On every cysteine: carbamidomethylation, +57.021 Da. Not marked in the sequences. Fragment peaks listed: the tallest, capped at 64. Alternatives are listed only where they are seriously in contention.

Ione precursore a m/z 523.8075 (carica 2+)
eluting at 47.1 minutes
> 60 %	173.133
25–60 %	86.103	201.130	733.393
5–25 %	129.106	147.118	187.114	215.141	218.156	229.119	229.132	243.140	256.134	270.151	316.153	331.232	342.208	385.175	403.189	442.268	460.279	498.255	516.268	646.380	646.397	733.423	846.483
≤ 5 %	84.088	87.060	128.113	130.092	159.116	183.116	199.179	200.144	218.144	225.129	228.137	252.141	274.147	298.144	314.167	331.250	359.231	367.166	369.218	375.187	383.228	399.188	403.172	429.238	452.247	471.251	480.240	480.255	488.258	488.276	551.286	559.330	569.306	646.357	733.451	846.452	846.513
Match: SLISSVELAK
ID confidence: 50%
Other possibilities: SLLSSVELAK [50%]
Leucine and isoleucine cannot be told apart here.
Ions assigned under the best match:
mz,ion
173.133,a2
201.130,b2
846.483,y8
403.189,int(SSVE)
733.423,y7
331.232,y3
316.153,int(SVE)
460.279,y4
229.119,int(VE)
147.118,y1
129.106,y1-H2O
442.268,y4-H2O
342.208,int(VEL)
646.380,y6
298.144,int(SVE-H2O)
488.276,b5
383.228,b4-H2O
218.144,y2
429.238,int(SVEL)
183.116,b2-H2O
314.167,int(ELA)
200.144,y2-H2O
559.330,y5

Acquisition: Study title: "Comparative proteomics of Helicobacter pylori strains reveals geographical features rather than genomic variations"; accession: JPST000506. Conditions of this sample: organism: Helicobacter pylori. Digestion was done with trypsin.